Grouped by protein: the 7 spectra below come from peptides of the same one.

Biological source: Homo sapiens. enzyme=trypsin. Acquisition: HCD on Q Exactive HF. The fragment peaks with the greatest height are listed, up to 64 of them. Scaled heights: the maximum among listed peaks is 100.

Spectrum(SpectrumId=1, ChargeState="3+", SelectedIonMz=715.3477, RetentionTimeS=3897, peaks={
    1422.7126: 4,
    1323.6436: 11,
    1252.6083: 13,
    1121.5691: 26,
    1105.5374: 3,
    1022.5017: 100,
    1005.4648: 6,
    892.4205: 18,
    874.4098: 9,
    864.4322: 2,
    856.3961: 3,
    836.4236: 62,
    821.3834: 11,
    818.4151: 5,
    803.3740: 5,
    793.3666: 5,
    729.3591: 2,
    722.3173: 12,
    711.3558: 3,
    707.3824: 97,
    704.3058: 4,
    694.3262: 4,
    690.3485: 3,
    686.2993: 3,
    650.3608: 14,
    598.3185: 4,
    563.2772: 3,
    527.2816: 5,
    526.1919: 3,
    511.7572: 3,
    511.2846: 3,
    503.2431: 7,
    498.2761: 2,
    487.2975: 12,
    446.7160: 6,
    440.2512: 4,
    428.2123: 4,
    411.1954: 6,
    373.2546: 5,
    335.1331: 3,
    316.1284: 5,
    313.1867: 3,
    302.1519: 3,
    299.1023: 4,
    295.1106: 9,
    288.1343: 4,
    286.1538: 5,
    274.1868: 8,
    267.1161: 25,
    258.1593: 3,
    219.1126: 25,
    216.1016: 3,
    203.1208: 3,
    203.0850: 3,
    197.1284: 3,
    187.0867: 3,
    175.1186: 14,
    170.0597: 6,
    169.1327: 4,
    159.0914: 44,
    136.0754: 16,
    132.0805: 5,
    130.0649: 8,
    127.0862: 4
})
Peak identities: 175.1186 [y1 +R], 274.1868 [y2 +V], 373.2546 [y3 +V], 487.2975 [y4 +N], 650.3608 [y5 +Y], 707.3824 [y6 +G], 836.4236 [y7 +E], 1022.5017 [y8 +W], 511.7572 [y8^2], 1121.5691 [y9 +V], 1252.6083 [y10 +M], 1323.6436 [y11 +A], 1422.7126 [y12 +V], 295.1106 [b2 +YM], 526.1919 [b5 +SSG], 722.3173 [b7 +PV], 821.3834 [b8 +V], 892.4205 [b9 +A], 690.3485 [y6-NH3], 818.4151 [y7-H2O], 503.2431 [y8-NH3^2], 704.3058 [b7-H2O], 803.3740 [b8-H2O], 874.4098 [b9-H2O], 267.1161 [a2], 169.1327 [internal PV-CO], 197.1284 [internal PV], 203.0850 [internal AM], 258.1593 [internal VW-CO], 286.1538 [internal VW], 288.1343 [internal WE-CO], 302.1519 [internal VAM], 313.1867 [internal NVV], 316.1284 [internal WE], 335.1331 [internal GYN], 498.2761 [internal PVVAM], 136.0754 [imm. Y], 159.0914 [imm. W]
Suggested sequence: YMSSGPVVAMVWEGYNVVR, probability 99%

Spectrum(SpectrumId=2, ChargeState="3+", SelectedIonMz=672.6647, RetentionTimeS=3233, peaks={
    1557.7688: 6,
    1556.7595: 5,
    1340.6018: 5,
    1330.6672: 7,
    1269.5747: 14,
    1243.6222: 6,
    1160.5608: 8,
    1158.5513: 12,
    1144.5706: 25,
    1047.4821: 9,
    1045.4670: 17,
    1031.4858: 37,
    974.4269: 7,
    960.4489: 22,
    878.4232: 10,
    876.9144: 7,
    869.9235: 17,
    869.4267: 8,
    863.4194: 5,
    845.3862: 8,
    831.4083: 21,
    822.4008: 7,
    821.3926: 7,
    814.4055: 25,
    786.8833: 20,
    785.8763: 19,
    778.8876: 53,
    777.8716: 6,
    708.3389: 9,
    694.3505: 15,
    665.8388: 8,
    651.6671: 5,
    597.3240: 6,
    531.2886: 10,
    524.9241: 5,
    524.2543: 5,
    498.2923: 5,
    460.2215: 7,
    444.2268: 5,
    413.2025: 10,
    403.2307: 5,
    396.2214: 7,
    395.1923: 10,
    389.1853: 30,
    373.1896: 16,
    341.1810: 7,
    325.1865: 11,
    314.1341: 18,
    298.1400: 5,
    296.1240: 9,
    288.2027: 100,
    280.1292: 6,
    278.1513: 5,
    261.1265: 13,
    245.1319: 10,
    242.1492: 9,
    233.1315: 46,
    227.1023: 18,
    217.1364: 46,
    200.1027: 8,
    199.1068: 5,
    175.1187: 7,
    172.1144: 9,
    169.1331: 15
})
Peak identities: 175.1187 [y1 +R], 288.2027 [y2 +L], 403.2307 [y3 +D], 531.2886 [y4 +Q], 694.3505 [y5 +Y], 831.4083 [y6 +H], 960.4489 [y7 +E], 1031.4858 [y8 +A], 1144.5706 [y9 +L], 1330.6672 [y11 +SV], 665.8388 [y11^2], 1556.7595 [y13 +PE], 778.8876 [y13^2], 814.4055 [y14^2 +A], 261.1265 [b2 +M(ox)L], 389.1853 [b3 +Q], 460.2215 [b4 +A], 869.4267 [y15-H2O^2], 869.9235 [y15-NH3^2], 325.1865 [b3-CH4SO], 396.2214 [b4-CH4SO], 233.1315 [a2], 199.1068 [internal PE-CO], 200.1027 [internal QA], 227.1023 [internal PE], 242.1492 [internal LQ], 280.1292 [internal APE-H2O], 296.1240 [internal PES-H2O], 298.1400 [internal APE], 314.1341 [internal PES], 413.2025 [internal PESV], 597.3240 [internal PESVLA], 1557.7688 [y13 iso1]
Suggested sequence: M(ox)LQAPESVLAEHYQDLR, probability 99%

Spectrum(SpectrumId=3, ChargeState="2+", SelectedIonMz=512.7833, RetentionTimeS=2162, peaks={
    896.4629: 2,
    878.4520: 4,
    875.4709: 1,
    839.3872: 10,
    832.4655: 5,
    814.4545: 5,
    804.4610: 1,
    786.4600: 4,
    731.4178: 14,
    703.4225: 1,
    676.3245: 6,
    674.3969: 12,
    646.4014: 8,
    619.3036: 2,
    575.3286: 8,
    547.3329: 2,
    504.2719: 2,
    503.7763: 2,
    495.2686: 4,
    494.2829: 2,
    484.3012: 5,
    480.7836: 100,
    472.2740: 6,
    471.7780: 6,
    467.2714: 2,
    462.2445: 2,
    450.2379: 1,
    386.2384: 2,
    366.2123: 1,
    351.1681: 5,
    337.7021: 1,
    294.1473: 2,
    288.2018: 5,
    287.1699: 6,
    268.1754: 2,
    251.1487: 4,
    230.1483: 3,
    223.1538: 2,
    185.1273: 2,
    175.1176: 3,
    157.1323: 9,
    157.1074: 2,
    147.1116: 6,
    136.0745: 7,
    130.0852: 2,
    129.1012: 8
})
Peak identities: 147.1116 [y1 +K], 294.1473 [y2 +M(ox)], 351.1681 [y3 +G], 450.2379 [y4 +V], 462.2445 [b4], 575.3286 [b5 +L], 674.3969 [b6 +V], 337.7021 [b6^2], 731.4178 [b7 +G], 366.2123 [b7^2], 878.4520 [b8 +M(ox)], 129.1012 [y1-H2O], 130.0852 [y1-NH3], 230.1483 [y2-CH4SO], 287.1699 [y3-CH4SO], 386.2384 [y4-CH4SO], 804.4610 [y8-CH4SO], 814.4545 [b8-CH4SO], 547.3329 [a5], 646.4014 [a6], 703.4225 [a7], 480.7836 [precursor-CH4SO^2], 503.7763 [precursor-H2O^2], 504.2719 [precursor-NH3^2]
Suggested sequence: RGFTLVGM(ox)K, probability 99%

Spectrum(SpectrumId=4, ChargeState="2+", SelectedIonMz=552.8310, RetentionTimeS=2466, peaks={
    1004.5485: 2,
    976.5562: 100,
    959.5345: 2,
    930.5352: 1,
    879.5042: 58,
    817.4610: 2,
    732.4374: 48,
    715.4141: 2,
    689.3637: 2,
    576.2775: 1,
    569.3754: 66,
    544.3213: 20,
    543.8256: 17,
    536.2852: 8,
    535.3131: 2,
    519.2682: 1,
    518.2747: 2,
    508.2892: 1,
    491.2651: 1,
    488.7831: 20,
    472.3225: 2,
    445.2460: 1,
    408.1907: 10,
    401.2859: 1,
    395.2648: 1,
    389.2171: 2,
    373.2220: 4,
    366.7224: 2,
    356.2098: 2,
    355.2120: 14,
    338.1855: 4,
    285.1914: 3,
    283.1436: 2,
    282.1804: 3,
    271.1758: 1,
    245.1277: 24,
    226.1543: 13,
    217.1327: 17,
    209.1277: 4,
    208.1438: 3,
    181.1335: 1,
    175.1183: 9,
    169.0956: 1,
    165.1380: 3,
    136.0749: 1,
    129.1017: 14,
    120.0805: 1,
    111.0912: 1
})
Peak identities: 175.1183 [y1 +R], 401.2859 [y3 +LI], 472.3225 [y4 +A], 569.3754 [y5 +P], 285.1914 [y5^2], 732.4374 [y6 +Y], 366.7224 [y6^2], 879.5042 [y7 +F], 976.5562 [y8 +P], 488.7831 [y8^2], 226.1543 [b2 +KP], 373.2220 [b3 +F], 536.2852 [b4 +Y], 817.4610 [b7 +PAL], 930.5352 [b8 +I], 271.1758 [y2-NH3], 715.4141 [y6-NH3], 959.5345 [y8-NH3], 208.1438 [b2-H2O], 209.1277 [b2-NH3], 355.2120 [b3-H2O], 518.2747 [b4-H2O], 508.2892 [a4], 543.8256 [precursor-H2O^2], 544.3213 [precursor-NH3^2], 169.0956 [internal PA], 217.1327 [internal PF-CO], 245.1277 [internal PF], 282.1804 [internal PAL], 395.2648 [internal PALI], 408.1907 [internal PFY], 445.2460 [internal YPAL], 576.2775 [internal PFYPA], 689.3637 [internal PFYPAL], 120.0805 [imm. F], 136.0749 [imm. Y]
Suggested sequence: KPFYPALIR, probability 99%

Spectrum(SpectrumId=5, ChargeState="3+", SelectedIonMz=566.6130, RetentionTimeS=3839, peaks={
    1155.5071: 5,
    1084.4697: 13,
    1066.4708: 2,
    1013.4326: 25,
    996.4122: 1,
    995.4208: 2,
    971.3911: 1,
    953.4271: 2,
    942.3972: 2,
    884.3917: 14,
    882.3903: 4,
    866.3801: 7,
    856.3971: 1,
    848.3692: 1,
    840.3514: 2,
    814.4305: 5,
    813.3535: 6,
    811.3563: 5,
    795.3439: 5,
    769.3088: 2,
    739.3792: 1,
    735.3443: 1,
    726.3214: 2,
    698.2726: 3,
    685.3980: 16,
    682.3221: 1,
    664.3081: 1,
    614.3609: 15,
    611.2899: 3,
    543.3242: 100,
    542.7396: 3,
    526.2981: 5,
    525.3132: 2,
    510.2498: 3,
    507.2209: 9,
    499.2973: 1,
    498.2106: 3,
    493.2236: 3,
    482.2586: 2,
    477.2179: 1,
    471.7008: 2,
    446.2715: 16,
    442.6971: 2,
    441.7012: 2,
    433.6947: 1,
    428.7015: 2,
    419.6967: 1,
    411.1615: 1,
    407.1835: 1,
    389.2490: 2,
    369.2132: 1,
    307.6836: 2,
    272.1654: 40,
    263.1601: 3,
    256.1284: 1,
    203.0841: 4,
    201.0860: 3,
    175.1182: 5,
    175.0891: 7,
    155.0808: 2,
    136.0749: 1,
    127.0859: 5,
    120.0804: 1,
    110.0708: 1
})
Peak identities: 175.1182 [y1 +R], 389.2490 [y3 +TI], 446.2715 [y4 +G], 543.3242 [y5 +P], 272.1654 [y5^2], 614.3609 [y6 +A], 307.6836 [y6^2], 685.3980 [y7 +A], 203.0841 [b2 +AM], 510.2498 [b5 +IGH], 611.2899 [b6 +T], 726.3214 [b7 +D], 813.3535 [b8 +S], 407.1835 [b8^2], 884.3917 [b9 +A], 442.6971 [b9^2], 1013.4326 [b10 +E], 507.2209 [b10^2], 1084.4697 [b11 +A], 542.7396 [b11^2], 1155.5071 [b12 +A], 525.3132 [y5-H2O], 526.2981 [y5-NH3], 263.1601 [y5-H2O^2], 795.3439 [b8-H2O], 866.3801 [b9-H2O], 433.6947 [b9-H2O^2], 995.4208 [b10-H2O], 498.2106 [b10-H2O^2], 175.0891 [a2], 856.3971 [a9], 127.0859 [internal PG-CO], 155.0808 [internal PG], 201.0860 [internal AE], 256.1284 [internal PGT], 369.2132 [internal PGTI], 411.1615 [internal GHTD], 110.0708 [imm. H]
Suggested sequence: AMIGHTDSAEAAPGTIR, probability 99%

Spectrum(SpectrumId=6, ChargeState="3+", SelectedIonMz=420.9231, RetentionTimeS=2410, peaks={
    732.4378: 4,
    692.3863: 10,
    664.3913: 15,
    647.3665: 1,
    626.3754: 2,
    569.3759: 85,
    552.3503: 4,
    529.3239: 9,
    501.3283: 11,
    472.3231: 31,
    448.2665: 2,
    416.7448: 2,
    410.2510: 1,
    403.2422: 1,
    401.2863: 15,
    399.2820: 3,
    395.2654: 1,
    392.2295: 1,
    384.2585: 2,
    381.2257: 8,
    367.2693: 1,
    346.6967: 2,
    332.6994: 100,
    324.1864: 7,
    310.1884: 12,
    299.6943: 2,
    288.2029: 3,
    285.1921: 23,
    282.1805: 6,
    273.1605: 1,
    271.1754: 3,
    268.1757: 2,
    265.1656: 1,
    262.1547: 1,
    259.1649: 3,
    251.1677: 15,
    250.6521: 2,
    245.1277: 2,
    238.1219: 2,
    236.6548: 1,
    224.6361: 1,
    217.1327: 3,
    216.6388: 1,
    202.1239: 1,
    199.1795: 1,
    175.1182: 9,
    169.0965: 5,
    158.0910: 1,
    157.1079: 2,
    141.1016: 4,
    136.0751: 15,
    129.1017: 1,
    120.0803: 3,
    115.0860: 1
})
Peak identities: 175.1182 [y1 +R], 288.2029 [y2 +I], 401.2863 [y3 +L], 472.3231 [y4 +A], 569.3759 [y5 +P], 285.1921 [y5^2], 732.4378 [y6 +Y], 529.3239 [b4], 265.1656 [b4^2], 692.3863 [b5 +Y], 346.6967 [b5^2], 157.1079 [y1-H2O], 158.0910 [y1-NH3], 271.1754 [y2-NH3], 384.2585 [y3-NH3], 552.3503 [y5-NH3], 268.1757 [b2-NH3], 501.3283 [a4], 664.3913 [a5], 141.1016 [internal PA-CO], 169.0965 [internal PA], 217.1327 [internal PF-CO], 245.1277 [internal PF], 282.1805 [internal PAL], 395.2654 [internal PALI], 120.0803 [imm. F], 136.0751 [imm. Y]
Suggested sequence: RKPFYPALIR, probability 99%

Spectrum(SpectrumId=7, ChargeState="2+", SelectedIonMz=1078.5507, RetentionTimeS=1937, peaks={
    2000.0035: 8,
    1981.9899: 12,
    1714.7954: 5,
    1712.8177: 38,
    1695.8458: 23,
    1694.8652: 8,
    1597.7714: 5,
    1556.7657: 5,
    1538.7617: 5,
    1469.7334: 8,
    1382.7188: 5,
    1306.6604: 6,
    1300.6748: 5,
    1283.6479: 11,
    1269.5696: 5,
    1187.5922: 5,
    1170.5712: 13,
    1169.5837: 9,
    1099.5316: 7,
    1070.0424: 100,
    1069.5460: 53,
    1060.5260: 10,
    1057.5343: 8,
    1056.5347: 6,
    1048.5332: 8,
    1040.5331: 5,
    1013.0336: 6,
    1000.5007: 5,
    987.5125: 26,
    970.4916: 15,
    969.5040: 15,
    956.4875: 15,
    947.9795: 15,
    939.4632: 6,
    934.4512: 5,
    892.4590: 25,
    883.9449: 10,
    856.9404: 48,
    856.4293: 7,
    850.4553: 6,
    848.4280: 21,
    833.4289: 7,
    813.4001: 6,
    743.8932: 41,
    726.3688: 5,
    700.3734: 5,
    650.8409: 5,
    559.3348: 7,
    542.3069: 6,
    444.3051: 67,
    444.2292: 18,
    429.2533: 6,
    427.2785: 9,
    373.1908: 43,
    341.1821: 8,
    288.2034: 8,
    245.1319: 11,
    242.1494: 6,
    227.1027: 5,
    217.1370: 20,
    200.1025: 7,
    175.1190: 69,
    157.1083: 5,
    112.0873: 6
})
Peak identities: 175.1190 [y1 +R], 444.3051 [y3 +LR], 559.3348 [y4 +D], 850.4553 [y6 +YQ], 987.5125 [y7 +H], 1187.5922 [y9 +AE], 1300.6748 [y10 +L], 650.8409 [y10^2], 700.3734 [y11^2 +V], 743.8932 [y12^2 +S], 856.9404 [y14^2 +PE], 892.4590 [y15^2 +A], 956.4875 [y16^2 +Q], 1013.0336 [y17^2 +L], 245.1319 [b2 +ML], 373.1908 [b3 +Q], 444.2292 [b4 +A], 856.4293 [b8], 969.5040 [b9 +L], 1040.5331 [b10 +A], 1169.5837 [b11 +E], 1306.6604 [b12 +H], 1597.7714 [b14 +YQ], 1712.8177 [b15 +D], 1981.9899 [b17 +LR], 157.1083 [y1-H2O], 427.2785 [y3-NH3], 542.3069 [y4-NH3], 833.4289 [y6-NH3], 970.4916 [y7-NH3], 1099.5316 [y8-NH3], 1170.5712 [y9-NH3], 1283.6479 [y10-NH3], 1382.7188 [y11-NH3], 1694.8652 [y14-H2O], 1695.8458 [y14-NH3], 848.4280 [y14-NH3^2], 883.9449 [y15-NH3^2], 947.9795 [y16-NH3^2], 217.1370 [a2], 1069.5460 [precursor-H2O^2], 1070.0424 [precursor-NH3^2], 200.1025 [internal QA], 227.1027 [internal PE], 242.1494 [internal LQ], 112.0873 [imm. R-NH3]
Suggested sequence: MLQAPESVLAEHYQDLRR, probability 99%

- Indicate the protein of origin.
  Nucleoside diphosphate kinase, mitochondrial (NME4, O00746).

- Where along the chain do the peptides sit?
  RGFTLVGMK (64-72), MLQAPESVLAEHYQDLR (73-89), MLQAPESVLAEHYQDLRR (73-90), RKPFYPALIR (90-99), KPFYPALIR (91-99), YMSSGPVVAMVWEGYNVVR (100-118), AMIGHTDSAEAAPGTIR (122-138).

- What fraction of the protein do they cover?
  Coverage: 72 of 187 residues, 39%.